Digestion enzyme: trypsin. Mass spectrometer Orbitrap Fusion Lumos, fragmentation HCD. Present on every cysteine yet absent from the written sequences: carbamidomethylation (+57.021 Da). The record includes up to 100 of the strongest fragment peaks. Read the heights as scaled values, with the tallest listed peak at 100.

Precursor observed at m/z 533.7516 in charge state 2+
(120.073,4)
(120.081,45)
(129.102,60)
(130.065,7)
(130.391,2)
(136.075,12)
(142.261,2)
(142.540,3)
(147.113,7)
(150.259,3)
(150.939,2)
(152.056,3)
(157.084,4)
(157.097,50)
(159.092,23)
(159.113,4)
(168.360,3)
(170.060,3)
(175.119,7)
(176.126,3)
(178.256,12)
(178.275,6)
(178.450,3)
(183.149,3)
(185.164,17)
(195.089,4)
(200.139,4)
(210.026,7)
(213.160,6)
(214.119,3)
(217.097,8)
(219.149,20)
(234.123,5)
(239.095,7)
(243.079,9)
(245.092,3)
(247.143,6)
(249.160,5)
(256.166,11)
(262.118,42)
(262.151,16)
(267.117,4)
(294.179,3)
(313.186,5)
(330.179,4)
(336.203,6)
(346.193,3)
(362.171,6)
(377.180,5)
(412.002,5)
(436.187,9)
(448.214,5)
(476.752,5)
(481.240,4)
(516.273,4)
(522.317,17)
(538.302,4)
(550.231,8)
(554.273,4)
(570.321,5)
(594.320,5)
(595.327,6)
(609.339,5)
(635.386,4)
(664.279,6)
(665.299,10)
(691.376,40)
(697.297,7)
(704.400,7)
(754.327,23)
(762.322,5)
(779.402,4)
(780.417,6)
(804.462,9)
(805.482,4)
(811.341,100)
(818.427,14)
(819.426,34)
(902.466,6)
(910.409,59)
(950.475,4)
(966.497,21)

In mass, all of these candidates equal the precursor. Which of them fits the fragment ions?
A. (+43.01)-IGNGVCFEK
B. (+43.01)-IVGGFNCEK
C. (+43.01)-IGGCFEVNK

B fits best. b and y ions matched: 4 for A, 10 for B and 4 for C.

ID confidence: probable, 90%
Peak assignments:
- y7, 811.341
- a1, 129.102
- y8, 910.409
- b1, 157.097
- F immonium, 120.081
- internal-FN, 262.118
- y6, 754.327
- b2, 256.166
- y3, 436.187
- y4, 550.231
- y1, 147.113
- y5, 697.297
- internal-FN-CO, 234.123
- b3, 313.186
- internal-VGG, 214.119